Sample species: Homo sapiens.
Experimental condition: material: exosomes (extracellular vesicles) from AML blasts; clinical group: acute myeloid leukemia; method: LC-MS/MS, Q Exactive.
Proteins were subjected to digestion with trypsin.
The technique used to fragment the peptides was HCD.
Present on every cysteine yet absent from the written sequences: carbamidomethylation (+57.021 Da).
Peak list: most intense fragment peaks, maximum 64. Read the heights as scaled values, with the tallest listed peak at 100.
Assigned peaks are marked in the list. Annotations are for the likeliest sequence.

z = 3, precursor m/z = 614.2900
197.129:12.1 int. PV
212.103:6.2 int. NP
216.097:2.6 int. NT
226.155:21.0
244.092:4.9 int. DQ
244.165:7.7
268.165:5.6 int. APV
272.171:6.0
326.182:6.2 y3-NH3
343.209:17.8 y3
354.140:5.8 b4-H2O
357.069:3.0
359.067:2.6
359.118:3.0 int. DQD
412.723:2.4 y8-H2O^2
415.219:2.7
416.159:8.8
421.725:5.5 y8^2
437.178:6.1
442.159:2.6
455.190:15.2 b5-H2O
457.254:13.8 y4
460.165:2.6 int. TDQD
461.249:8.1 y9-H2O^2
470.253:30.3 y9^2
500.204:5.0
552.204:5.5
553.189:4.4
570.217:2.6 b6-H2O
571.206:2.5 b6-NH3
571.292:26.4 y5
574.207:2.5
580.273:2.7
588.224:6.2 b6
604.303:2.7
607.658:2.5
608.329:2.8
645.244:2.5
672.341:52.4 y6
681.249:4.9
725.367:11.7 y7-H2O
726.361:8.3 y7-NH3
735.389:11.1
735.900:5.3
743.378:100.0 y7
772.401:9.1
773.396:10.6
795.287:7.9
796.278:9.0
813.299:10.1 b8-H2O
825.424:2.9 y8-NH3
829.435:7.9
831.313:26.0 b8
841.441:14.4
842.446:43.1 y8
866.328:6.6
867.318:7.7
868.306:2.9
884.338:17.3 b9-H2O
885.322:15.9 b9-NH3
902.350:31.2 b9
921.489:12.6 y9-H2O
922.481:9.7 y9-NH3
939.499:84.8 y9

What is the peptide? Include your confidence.
- EGANTDQDAPVATNNPAR [firm]

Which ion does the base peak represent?
The peak at m/z 743.378 is the ion y7, which here means the last 7 residues (ATNNPAR), charge 1+.

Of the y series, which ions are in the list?
y3, y4, y5, y6, y7, y8 and y9.

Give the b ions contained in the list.
b6, b8 and b9.

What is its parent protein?
Sialic acid-binding Ig-like lectin 9 (SIGLEC9, Q9Y336), residues 64 to 81.